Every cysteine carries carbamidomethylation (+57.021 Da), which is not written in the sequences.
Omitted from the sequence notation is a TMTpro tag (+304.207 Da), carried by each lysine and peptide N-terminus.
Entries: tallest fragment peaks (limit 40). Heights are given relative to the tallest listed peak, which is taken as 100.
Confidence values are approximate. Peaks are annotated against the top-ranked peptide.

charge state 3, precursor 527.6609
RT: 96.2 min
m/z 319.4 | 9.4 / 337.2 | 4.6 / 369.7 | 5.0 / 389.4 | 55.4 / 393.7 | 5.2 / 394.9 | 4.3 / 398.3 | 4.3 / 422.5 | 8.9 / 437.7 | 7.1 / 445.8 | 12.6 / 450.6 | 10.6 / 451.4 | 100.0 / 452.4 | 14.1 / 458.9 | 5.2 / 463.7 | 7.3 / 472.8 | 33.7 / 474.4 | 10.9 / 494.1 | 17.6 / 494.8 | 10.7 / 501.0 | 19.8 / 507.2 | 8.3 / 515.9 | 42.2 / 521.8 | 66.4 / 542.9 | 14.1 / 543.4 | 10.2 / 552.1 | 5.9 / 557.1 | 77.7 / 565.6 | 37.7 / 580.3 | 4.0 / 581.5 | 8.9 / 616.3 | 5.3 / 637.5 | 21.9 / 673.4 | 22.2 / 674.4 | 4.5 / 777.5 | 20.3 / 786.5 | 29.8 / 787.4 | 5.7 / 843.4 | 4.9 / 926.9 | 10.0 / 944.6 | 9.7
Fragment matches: y2++ 319.4, b4++ 337.2, y3++ 369.7, y4-H2O++ 389.4, b5++ 393.7, y4++ 398.3, b6++ 422.5, y5-H2O++ 445.8, y1 451.4, y1 iso1 452.4, b7-H2O++ 463.7, b7++ 472.8, y6-H2O++ 474.4, precursor-H2O+++ 521.8, b8-H2O++ 557.1, b8++ 565.6, y8-H2O++ 581.5, b3 616.3, y2 637.5, b4 673.4, b4 iso1 674.4, y4-H2O 777.5, b5 786.5, b5 iso1 787.4, b6 843.4, b7 944.6
Proposed peptide: PTLGLGTWK (high)
Monoisotopic mass: 1579.9583 Da
Mass error: +1.6 ppm
Explained intensity: 78%
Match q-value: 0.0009
Taxon: Mus musculus
Observed mass: 1579.961 Da
Residues whose order the peaks leave open: P1-L3

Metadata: Taxon: Mus musculus. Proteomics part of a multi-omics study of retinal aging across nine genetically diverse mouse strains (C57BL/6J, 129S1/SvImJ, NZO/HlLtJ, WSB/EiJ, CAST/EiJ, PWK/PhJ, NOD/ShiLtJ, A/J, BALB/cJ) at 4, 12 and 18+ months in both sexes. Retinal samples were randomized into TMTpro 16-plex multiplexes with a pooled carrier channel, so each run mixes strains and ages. Sample conditions: material: retina; mixed conditions: nine mouse strains at 4, 12 and 18 months, both sexes, plus pooled carrier channel. Digestion enzyme: trypsin. Instrument: Orbitrap Eclipse, CID. Fragments were measured at unit resolution, so match them within 0.5 m/z.